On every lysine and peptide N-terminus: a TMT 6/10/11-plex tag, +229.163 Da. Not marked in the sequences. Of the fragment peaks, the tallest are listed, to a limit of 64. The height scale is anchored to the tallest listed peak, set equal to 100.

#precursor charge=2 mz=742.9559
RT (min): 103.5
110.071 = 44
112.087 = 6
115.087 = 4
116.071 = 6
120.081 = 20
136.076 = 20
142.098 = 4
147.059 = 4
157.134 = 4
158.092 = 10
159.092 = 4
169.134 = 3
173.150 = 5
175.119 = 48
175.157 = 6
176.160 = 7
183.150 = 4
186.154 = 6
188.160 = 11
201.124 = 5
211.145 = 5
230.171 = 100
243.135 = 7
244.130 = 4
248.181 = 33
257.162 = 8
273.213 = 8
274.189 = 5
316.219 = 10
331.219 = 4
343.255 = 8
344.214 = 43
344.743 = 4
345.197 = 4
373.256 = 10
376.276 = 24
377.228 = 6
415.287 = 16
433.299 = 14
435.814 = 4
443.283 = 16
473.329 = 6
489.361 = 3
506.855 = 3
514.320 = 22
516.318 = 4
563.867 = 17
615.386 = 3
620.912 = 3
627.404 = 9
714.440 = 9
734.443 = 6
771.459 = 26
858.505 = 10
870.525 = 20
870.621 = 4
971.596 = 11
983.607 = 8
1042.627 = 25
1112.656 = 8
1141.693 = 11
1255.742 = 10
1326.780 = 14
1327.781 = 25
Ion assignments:
* 175.119 = y1 +R
* 274.189 = y2 +V
* 373.256 = y3 +V
* 615.386 = y5 +LE
* 858.505 = y8 +SGV
* 971.596 = y9 +L
* 1042.627 = y10 +A
* 1141.693 = y11 +V
* 344.214 = b1 +N
* 443.283 = b2 +V
* 514.320 = b3 +A
* 627.404 = b4 +L
* 714.440 = b5 +S
* 771.459 = b6 +G
* 870.525 = b7 +V
* 983.607 = b8 +L
* 1112.656 = b9 +E
* 158.092 = y1-NH3
* 257.162 = y2-NH3
* 316.219 = a1
* 415.287 = a2
* 734.443 = p-NH3++
* 201.124 = internal-LS
* 243.135 = internal-LE
* 244.130 = internal-SGV
* 112.087 = R-NH3 immonium
* 230.171 = cleaved tag
Best hit: NVALSGVLEVVR (secure)
Calculated monoisotopic mass: 1483.8925 Da; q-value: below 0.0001; Organism: Homo sapiens; Order taken from the database: none

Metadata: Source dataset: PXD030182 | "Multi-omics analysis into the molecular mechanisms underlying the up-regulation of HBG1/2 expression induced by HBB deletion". The sample originates from Homo sapiens. The study asks how homozygous knockout of HBB in the human erythroid progenitor cell line HUDEP2 leads to up-regulation of HBG1/2 (fetal globin). Wild-type and HBB-knockout cells (three biological replicates each) were compared by ATAC-seq, RNA-seq, TMT-labelled proteomics and TiO2-enriched phosphoproteomics. Digested with trypsin. Peptides were fragmented with HCD and the spectra were recorded on LTQ Orbitrap.